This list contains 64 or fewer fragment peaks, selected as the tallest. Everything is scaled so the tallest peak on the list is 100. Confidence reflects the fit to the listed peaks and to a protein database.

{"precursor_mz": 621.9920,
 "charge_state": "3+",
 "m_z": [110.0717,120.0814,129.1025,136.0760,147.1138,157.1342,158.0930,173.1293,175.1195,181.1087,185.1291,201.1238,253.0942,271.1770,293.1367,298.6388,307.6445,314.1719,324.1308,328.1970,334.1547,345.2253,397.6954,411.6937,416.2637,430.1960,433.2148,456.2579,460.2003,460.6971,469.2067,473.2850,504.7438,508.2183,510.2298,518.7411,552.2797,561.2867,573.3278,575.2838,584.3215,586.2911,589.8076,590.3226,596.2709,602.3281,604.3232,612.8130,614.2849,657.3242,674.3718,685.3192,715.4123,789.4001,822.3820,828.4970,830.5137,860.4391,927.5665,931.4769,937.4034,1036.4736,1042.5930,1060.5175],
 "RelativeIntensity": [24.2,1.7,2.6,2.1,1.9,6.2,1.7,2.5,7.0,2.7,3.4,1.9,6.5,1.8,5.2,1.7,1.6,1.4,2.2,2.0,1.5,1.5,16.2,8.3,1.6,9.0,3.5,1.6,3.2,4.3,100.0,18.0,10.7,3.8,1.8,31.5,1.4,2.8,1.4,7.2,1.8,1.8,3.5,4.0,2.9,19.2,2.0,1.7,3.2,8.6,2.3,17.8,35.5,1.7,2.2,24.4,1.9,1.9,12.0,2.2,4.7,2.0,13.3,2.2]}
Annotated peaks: none
Putative IDs: unknown
Neutral mass: 1862.954 Da

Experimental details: Derived from Homo sapiens. Experimental condition: material: integrin adhesion complexes from keratinocytes; time: 72 h culture; extract: DTBP-crosslinked integrin adhesion complex isolation, in-gel trypsin digestion. Digestion of the proteins employed trypsin. The data come from Q Exactive HF.